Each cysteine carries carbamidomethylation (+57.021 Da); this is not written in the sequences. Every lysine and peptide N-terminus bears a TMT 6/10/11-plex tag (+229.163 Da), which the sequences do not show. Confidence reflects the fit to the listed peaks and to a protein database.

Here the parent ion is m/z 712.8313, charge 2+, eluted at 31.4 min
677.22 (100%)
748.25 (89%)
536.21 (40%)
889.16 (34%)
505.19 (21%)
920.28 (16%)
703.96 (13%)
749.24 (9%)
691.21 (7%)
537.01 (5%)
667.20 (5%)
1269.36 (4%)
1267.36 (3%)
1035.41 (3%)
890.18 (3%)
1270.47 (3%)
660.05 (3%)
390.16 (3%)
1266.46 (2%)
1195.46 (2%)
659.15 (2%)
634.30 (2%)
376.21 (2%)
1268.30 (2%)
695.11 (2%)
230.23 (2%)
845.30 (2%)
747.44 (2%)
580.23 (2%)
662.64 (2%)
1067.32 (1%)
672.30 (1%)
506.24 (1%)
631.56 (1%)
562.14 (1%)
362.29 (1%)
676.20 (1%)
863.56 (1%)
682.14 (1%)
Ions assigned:
* 376.21 = y1 +K
* 536.21 = y2 +C
* 748.25 = y4 +PD
* 920.28 = y6 +GD
* 1035.41 = y7 +D
* 390.16 = b1 +C
* 505.19 = b2 +D
* 562.14 = b3 +G
* 677.22 = b4 +D
* 889.16 = b6 +PD
* 634.30 = y3-NH3
* 845.30 = y5-H2O
* 659.15 = b4-H2O
* 703.96 = precursor-H2O²⁺
* 506.24 = b2+i
* 537.01 = y2+i
* 749.24 = y4+i
* 890.18 = b6+i
Suggested sequence: CDGDPDCK (99%)
Chemical formula: C51[13C]8H95N13[15N]2O21S2
Calculated monoisotopic mass: 1423.6477 Da
Mass error: +0.2 ppm
Backbone bonds with an ion: 6 of 7
From protein: Very low-density lipoprotein receptor (Vldlr, P98156)
Residues: 258-265
Species: Mus musculus
Order taken from the database: P5-D6

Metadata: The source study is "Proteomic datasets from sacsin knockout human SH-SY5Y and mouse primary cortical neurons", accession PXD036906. The biological source of the sample is Mus musculus. Digestion of the proteins employed trypsin. Tandem mass spectra were obtained by CID. Fragments were measured at unit resolution, so match them within 0.5 m/z.